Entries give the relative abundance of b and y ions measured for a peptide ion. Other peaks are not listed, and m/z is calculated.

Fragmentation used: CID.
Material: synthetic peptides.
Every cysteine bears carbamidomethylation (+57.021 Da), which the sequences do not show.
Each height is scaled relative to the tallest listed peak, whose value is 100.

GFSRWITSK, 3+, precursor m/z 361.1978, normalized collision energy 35
205.097:11 <b2>
224.642:2 <y4(2+)>
317.682:2 <y5(2+)>
335.193:21 <y3>
374.200:7 <b6(2+)>
395.732:2 <y6(2+)>
439.248:100 <y7(2+)>
448.277:4 <y4>

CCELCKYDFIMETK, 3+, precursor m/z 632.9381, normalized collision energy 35
248.160:34 <y2>
311.167:3 <y5(2+)>
321.069:21 <b2>
377.203:10 <y3>
384.702:7 <y6(2+)>
426.164:10 <b6(2+)>
442.215:7 <y7(2+)>
450.111:28 <b3>
507.696:10 <b7(2+)>
508.244:72 <y4>
523.747:10 <y8(2+)>
563.195:28 <b4>
565.209:72 <b8(2+)>
587.794:28 <y9(2+)>
621.328:90 <y5>
638.743:10 <b9(2+)>
667.810:55 <y10(2+)>
695.285:28 <b10(2+)>
723.226:31 <b5>
724.352:62 <y11(2+)>
760.806:10 <b11(2+)>
768.396:86 <y6>
788.873:100 <y12(2+)>
825.327:24 <b12(2+)>
851.321:21 <b6>
868.888:28 <y13(2+)>
875.851:10 <b13(2+)>
883.423:66 <y7>
1046.486:34 <y8>
1129.411:7 <b8>
1276.479:3 <b9>

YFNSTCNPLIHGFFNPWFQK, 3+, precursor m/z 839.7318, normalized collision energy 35
311.139:7 <b2>
425.182:5 <b3>
483.745:2 <y7(2+)>
512.214:2 <b4>
613.262:2 <b5>
654.320:12 <y10(2+)>
674.311:1 <b11(2+)>
702.822:1 <b12(2+)>
705.372:6 <y5>
767.404:4 <y12(2+)>
773.292:2 <b6>
776.356:4 <b13(2+)>
815.930:21 <y13(2+)>
819.415:6 <y6>
872.952:13 <y14(2+)>
887.335:2 <b7>
906.912:3 <b15(2+)>
952.967:42 <y15(2+)>
955.438:1 <b16(2+)>
966.483:7 <y7>
1003.491:32 <y16(2+)>
1047.007:39 <y17(2+)>
1048.478:16 <b17(2+)>
1097.472:1 <b9>
1104.028:100 <y18(2+)>
1113.552:3 <y8>
1122.012:1 <b18(2+)>
1170.573:4 <y9>
1177.562:6 <y19(2+)>
1186.041:3 <b19(2+)>
1210.556:1 <b10>
1307.632:2 <y10>